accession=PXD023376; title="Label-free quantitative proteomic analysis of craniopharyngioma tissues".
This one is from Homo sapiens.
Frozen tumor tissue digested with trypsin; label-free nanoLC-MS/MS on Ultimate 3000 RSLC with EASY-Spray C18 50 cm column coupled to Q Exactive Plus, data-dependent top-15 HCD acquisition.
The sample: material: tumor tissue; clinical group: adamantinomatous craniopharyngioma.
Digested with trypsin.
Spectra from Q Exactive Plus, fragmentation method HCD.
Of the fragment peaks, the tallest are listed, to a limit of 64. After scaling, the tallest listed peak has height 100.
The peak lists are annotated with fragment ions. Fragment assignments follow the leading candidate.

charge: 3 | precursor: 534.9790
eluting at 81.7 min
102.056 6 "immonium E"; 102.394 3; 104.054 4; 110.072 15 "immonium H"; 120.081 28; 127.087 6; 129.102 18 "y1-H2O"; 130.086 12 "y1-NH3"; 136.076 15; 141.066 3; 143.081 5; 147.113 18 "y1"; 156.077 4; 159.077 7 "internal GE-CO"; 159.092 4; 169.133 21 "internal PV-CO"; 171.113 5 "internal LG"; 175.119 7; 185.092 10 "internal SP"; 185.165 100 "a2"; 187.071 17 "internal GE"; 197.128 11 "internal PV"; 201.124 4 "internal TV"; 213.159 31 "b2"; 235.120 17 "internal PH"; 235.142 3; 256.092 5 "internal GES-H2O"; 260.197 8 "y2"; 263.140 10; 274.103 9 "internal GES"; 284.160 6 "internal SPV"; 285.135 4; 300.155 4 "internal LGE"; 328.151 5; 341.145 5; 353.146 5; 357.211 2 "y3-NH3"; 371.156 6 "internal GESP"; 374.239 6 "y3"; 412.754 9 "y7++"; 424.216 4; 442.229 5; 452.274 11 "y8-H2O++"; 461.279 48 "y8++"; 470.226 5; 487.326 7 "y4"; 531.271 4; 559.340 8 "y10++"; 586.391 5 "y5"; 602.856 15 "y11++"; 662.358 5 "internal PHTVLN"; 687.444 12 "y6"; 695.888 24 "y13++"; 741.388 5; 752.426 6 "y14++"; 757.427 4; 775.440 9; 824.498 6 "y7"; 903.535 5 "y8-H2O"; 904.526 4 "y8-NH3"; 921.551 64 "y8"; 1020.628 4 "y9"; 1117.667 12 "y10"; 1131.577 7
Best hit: VLGESPVPHTVLNLK
Posterior probability: 0.99
Alternative assignments: none close
Modified residues: none | Molecular formula: C73H123N19O21 | Precursor mass error: +0.7 ppm | Matched intensity: 79% | Bonds covered: 13 of 14 | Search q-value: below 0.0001 | Species: Homo sapiens | Neutral mass: 1601.915 Da | Order not fixed by the main ion series: G3-E4